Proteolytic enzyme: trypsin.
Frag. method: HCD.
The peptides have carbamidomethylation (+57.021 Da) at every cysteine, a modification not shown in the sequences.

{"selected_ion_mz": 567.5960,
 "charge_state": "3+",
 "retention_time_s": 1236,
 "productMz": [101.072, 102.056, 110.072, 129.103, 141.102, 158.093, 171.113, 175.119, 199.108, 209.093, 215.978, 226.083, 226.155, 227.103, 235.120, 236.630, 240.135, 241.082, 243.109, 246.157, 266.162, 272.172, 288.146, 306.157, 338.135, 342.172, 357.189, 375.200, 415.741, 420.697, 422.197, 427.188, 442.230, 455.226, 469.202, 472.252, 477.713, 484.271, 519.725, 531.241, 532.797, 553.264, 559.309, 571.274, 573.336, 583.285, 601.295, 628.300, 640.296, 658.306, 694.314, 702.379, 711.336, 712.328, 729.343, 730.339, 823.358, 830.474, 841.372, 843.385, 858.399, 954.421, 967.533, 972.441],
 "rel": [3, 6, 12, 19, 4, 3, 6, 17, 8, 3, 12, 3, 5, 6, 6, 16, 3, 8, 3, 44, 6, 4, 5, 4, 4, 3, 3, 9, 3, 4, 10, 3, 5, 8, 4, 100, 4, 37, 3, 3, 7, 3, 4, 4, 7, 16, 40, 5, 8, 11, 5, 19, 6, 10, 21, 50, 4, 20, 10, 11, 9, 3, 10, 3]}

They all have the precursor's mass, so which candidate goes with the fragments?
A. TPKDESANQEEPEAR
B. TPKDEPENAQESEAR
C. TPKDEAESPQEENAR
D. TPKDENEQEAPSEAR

Answer: A, TPKDESANQEEPEAR. Matched b and y ions stand at 16 for A, 6 for B, 8 for C and 6 for D.

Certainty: confident
Peak labels:
  101.072 imm. Q
  102.056 imm. E
  158.093 y1-NH3+
  171.113 a2+
  175.119 y1+
  199.108 b2+
  209.093 internal-EP-H2O
  226.155 internal-PK
  227.103 internal-EP
  236.630 y4++
  243.109 internal-NQ
  246.157 y2+
  357.189 y3-H2O+
  375.200 y3+
  420.697 y7-H2O++
  422.197 b8++
  442.230 b4+
  455.226 y4-NH3+
  472.252 y4+
  477.713 b9-NH3++
  553.264 b5-H2O+
  571.274 b5+
  583.285 y5-H2O+
  601.295 y5+
  628.300 internal-PKDESA
  640.296 b6-H2O+
  658.306 b6+
  711.336 b7-H2O+
  729.343 b7+
  730.339 y6+
  841.372 y7-NH3+
  843.385 b8+
  858.399 y7+
  954.421 b9-NH3+
  972.441 y8+
Likely interfering peptide: APHKESTLPR, charge 2, m/z 568.31; its peaks: y2+ 272.172, b3+ 306.157, y5+ 573.336, y6+ 702.379, y7+ 830.474, y8+ 967.533